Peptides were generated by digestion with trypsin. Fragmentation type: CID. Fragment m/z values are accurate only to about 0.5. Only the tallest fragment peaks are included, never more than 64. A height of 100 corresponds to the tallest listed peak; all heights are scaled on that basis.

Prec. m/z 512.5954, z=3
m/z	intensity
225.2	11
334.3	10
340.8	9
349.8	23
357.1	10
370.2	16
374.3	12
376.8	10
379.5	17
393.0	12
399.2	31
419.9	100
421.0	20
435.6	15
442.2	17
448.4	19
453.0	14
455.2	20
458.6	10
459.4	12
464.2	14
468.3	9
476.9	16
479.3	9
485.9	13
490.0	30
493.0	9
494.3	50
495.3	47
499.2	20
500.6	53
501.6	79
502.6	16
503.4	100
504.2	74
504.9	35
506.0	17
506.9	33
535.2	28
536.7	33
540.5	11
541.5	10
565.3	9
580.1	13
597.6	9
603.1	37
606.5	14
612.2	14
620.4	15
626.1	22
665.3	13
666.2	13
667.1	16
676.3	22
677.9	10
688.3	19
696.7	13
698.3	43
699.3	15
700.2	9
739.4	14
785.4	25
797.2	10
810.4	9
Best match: RPGDAEIVYASTEK, 90%
Formula: C66H106N18O24
Calculated monoisotopic mass: 1534.7627 Da
Explained intensity: 29%
Bond coverage: 4 of 13
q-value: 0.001
Observed mass: 1534.764 Da
Order taken from the database: R1-I7, S11-K14
Explained peaks: 370.2 b7(2+), 399.2 y7(2+), 419.9 b8(2+), 464.2 y4, 501.6 b9(2+), 506.9 precursor-18(3+), 535.2 y5, 536.7 b10(2+), 698.3 y6, 699.3 y6 isotope, 739.4 b7, 797.2 y7